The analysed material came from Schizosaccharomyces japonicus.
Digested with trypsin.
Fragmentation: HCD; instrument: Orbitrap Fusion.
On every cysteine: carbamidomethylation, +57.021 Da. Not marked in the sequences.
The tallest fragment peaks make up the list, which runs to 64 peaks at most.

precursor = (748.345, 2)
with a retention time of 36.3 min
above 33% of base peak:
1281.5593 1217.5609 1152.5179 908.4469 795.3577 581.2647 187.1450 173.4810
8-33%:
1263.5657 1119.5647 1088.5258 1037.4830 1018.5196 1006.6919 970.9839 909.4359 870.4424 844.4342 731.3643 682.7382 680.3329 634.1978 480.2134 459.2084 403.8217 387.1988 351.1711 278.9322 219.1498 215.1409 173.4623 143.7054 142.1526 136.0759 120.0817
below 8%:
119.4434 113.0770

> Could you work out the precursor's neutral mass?
1494.675 Da, calculated as (m/z − 1.00728) × 2.

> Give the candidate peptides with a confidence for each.
TIEDELDVTEGM[+15.9949]K
Estimated probability: 99%
Close rivals: none

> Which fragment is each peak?
- 187.1450: a2
- 215.1409: b2
- 351.1711: y3
- 459.2084: b4
- 480.2134: y4
- 581.2647: y5
- 680.3329: y6
- 731.3643: y7-CH4SO
- 795.3577: y7
- 908.4469: y8
- 1037.4830: y9
- 1152.5179: y10
- 1217.5609: y11-CH4SO
- 1263.5657: y11-H2O
- 1281.5593: y11

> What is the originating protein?
Hsp60-like protein (mcp60, B6JVZ9), residues 214 to 226.

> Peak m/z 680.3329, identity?
It is y6 at m/z 680.3329: the last 6 residues (VTEGMK), charge 1+.